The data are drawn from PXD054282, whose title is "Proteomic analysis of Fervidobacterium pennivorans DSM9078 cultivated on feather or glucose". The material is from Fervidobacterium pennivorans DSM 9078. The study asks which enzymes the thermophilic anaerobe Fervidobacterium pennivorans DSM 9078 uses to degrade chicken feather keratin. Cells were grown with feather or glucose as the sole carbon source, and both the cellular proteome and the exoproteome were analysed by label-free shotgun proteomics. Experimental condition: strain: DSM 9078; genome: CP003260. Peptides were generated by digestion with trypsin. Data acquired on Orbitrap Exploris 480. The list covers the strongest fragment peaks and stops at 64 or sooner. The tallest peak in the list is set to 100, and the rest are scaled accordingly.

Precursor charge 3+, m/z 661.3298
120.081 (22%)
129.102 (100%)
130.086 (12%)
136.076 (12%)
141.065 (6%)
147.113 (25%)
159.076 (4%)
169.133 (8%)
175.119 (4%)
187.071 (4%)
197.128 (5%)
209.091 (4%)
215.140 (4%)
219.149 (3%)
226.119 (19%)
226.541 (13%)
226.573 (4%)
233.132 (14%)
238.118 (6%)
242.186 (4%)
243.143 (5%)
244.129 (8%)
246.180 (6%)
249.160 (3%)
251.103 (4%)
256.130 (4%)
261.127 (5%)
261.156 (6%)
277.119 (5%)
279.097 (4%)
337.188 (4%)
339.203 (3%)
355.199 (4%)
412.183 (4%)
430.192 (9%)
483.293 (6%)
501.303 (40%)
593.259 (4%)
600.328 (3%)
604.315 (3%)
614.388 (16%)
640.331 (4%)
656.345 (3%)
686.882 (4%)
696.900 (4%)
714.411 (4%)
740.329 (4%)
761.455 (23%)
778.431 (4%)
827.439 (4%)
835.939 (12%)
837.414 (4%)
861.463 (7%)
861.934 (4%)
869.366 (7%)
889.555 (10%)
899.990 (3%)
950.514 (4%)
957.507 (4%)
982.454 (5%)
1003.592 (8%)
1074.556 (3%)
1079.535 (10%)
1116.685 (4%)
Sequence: M[Oxidation]LDSM[Oxidation]SEEEGLKLLLNK
P(correct): 0.90
Modified residues: oxidation on M1 and oxidation on M5 | Calculated mass: 1980.9748 Da | Precursor error: -3.6 ppm | Explained intensity: 33% | Protein: Transcription termination factor Rho (rho, H9UBJ4) | Residues: 386-402 | Organism: Fervidobacterium pennivorans | Neutral mass: 1980.968 Da
Annotation: 129.10 = y1-H2O | 130.09 = y1-NH3 | 147.11 = y1 | 197.13 = b2-CH4SO | 233.13 = a2 | 243.14 = y2-H2O | 244.13 = y2-NH3 | 261.13 = b2 | 261.16 = y2 | 686.88 = y12²⁺